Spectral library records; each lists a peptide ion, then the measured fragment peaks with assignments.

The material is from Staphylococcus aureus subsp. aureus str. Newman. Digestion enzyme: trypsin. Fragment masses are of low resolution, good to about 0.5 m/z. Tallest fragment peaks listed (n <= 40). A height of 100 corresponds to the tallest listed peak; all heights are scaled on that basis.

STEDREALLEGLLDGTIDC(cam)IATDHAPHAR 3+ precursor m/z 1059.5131
- 480.26|62 <y4>
- 551.38|16 <y5>
- 625.01|31 <y11++>
- 688.43|44 <y6>
- 689.45|18 <y6 isotope>
- 803.55|17 <y7>
- 818.12|93 <y15++>
- 818.94|23
- 875.62|17 <y16++>
- 884.31|19
- 902.61|21 <b8>
- 904.47|44 <y8>
- 905.53|17 <y8 isotope>
- 915.82|32 <y25+++>
- 932.82|18
- 954.14|28 <y26+++>
- 975.57|65 <y9>
- 976.52|49 <y9 isotope>
- 988.26|18
- 1015.62|27 <b9>
- 1016.79|33 <y19++>
- 1017.57|28
- 1040.27|21
- 1041.99|22
- 1042.81|26
- 1044.85|17 <b19++>
- 1048.18|33
- 1144.56|33 <b10>
- 1300.51|22
- 1313.99|40 <b24++>
- 1314.64|25 <b12>
- 1315.51|22 <b12 isotope>
- 1335.99|41
- 1349.49|100 <b25++>
- 1350.49|58
- 1363.77|26 <y12>
- 1364.79|18 <y12 isotope>
- 1396.12|18
- 1542.87|62 <b14>
- 1543.89|40 <b14 isotope>
Probability: 0.99

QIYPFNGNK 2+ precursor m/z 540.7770
- 214.08|1
- 242.19|1
- 338.66|8 <y6++>
- 347.22|1
- 360.20|2
- 373.63|2
- 388.22|4 <b3-NH3>
- 405.29|2
- 420.30|6 <y7++>
- 432.20|1
- 447.56|1
- 502.52|1
- 514.51|1
- 518.93|1
- 522.40|3
- 523.45|5
- 524.75|2
- 531.80|100 <prec-H2O++>
- 603.29|1
- 639.32|1
- 659.51|2
- 672.45|2
- 676.41|26 <y6>
- 680.95|1
- 709.60|1
- 734.45|2
- 746.60|1
- 754.47|1
- 839.44|9 <y7>
Probability: 0.98

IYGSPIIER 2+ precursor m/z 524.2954
- 232.09|7
- 249.13|23 <a2>
- 277.11|19 <b2>
- 334.25|4 <b3>
- 347.23|4
- 393.24|3 <a4>
- 403.20|6 <b4-H2O>
- 409.29|3
- 417.33|2 <y3>
- 418.36|5
- 421.22|13 <b4>
- 458.56|3
- 467.79|6 <y8++>
- 496.15|3
- 504.21|4
- 506.32|12
- 507.27|5
- 515.14|55 <prec-H2O++>
- 515.80|9
- 575.29|6
- 584.28|2
- 623.45|3
- 627.43|40 <y5>
- 630.57|3
- 632.55|3
- 639.95|3
- 648.45|3
- 678.82|3
- 682.51|3
- 688.47|3
- 702.38|8
- 714.54|6 <y6>
- 729.41|3
- 744.46|2 <b7>
- 753.42|5 <y7-H2O>
- 771.46|100 <y7>
- 779.37|3
- 817.46|21
- 835.42|5
- 934.52|10 <y8>
Probability: 0.99

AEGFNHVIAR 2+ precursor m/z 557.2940
- 175.08|2
- 201.12|3 <b2>
- 246.15|6 <y2>
- 258.15|4 <b3>
- 298.30|3 <y5++>
- 303.27|2
- 355.30|7 <y6++>
- 359.26|15 <y3>
- 377.23|5 <a4>
- 420.34|3
- 428.76|7 <y7++>
- 448.69|10
- 449.32|3
- 457.40|100 <y8++>
- 458.36|18 <y4>
- 459.43|2 <y4 isotope>
- 512.98|9 <y9-H2O++>
- 517.95|9
- 521.78|11 <y9++>
- 527.04|6
- 539.58|32
- 540.41|6
- 548.57|56 <prec-H2O++>
- 549.33|9
- 595.48|21 <y5>
- 596.59|3 <y5 isotope>
- 628.26|2
- 656.39|9 <b6>
- 675.59|2
- 709.51|28 <y6>
- 710.51|5 <y6 isotope>
- 727.45|2 <a7>
- 755.45|11 <b7>
- 856.57|4 <y7>
- 868.54|8 <b8>
- 869.55|2 <b8 isotope>
- 913.61|15 <y8>
- 914.59|3 <y8 isotope>
- 939.53|5 <b9>
- 940.50|2 <b9 isotope>
Probability: 0.99

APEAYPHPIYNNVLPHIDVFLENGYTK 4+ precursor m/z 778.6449
- 461.37|3
- 582.16|5 <y5>
- 605.62|4
- 608.57|12
- 654.15|5
- 662.99|3
- 665.66|4
- 681.75|3
- 695.45|3
- 711.43|3 <y6>
- 714.61|3
- 719.27|4
- 757.02|7
- 761.19|100
- 761.95|7
- 766.81|14 <y13++>
- 767.64|6
- 822.81|3
- 823.73|7
- 824.57|4
- 828.68|5
- 861.16|12 <y22+++>
- 896.39|8
- 897.41|3
- 915.50|10 <y23+++>
- 930.21|3 <y16++>
- 939.20|21 <y24+++>
- 971.42|5 <y8>
- 976.23|15
- 982.20|52 <y25+++>
- 987.47|4
- 1014.49|7
- 1015.24|3
- 1068.92|10 <y18++>
- 1070.82|3
- 1174.01|10 <y20++>
- 1174.66|3
- 1185.64|4 <y10>
- 1216.64|6
- 1532.89|4 <y13>
Probability: 0.99